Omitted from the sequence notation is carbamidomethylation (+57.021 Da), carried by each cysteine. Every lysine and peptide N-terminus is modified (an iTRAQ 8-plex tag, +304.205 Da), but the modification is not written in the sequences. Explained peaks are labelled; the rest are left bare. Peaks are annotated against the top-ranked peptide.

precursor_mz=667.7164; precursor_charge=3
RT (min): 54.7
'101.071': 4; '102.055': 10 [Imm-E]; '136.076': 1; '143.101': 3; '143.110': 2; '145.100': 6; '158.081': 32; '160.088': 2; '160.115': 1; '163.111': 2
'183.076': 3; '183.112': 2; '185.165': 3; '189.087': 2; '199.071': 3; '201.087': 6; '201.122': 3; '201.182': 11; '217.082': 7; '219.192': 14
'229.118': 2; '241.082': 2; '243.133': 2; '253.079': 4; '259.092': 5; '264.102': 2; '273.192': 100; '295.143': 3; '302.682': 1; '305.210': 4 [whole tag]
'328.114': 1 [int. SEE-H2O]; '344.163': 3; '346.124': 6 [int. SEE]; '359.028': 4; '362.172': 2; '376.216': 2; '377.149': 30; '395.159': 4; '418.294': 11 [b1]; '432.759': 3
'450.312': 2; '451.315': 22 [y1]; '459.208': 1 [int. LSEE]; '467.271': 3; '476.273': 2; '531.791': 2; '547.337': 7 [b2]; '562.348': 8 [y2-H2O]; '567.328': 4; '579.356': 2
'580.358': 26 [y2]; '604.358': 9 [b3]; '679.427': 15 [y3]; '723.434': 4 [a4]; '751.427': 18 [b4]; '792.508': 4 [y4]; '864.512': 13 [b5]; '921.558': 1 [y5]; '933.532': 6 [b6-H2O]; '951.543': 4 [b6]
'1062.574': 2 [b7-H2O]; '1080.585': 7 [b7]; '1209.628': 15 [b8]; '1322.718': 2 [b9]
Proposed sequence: IEGFLSEELVEK (confidence 99%)
Precursor mass error: -0.9 ppm
Cleavages seen: 11 of 11
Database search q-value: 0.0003
From protein: SCP2 domain-containing protein (C7M84_020311, A0A3R7MHG5)
Observed mass: 2000.127 Da
Order taken from the database: none

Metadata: The analysed material came from Penaeus vannamei. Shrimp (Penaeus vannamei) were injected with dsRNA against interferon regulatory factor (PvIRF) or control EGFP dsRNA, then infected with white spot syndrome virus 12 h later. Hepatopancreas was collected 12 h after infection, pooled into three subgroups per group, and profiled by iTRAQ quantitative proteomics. Proteins were cut into peptides with trypsin. The mass spectrometer was Q Exactive HF.